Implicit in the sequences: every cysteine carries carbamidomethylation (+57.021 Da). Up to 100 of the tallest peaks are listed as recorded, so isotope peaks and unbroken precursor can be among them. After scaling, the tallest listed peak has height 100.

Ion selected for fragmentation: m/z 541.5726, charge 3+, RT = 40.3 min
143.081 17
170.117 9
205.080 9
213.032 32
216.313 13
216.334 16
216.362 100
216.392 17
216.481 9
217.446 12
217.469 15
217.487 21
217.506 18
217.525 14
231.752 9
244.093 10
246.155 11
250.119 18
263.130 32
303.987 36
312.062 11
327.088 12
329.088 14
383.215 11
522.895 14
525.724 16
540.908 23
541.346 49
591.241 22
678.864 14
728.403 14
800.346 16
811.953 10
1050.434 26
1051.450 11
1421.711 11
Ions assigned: [(246.155, "y2"), (383.215, "y3"), (800.346, "y6"), (1050.434, "y8"), (525.724, "y8++"), (591.241, "y9++"), (143.081, "b2")]
Rank 1: AAADLMSYCEQHAR (confidence 90%)
Modified residues: only the fixed ones | Elemental formula: C66H103N21O23S2 | Theoretical neutral mass: 1621.6977 Da | Error: -1.1 ppm | Cleavages seen: 6 of 13 | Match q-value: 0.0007 | Protein: Guanine nucleotide-binding protein subunit gamma (gng7, Q6DGZ5) | Protein positions: 31-44

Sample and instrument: The sample derives from Danio rerio. Sample details: material: photoreceptor outer segments (retina); genotype: wild type sibling; time: adult, 5 months; extract: sucrose gradient enriched outer segments. Digestion protease: trypsin. Fragmentation by HCD; spectra measured on Q Exactive HF.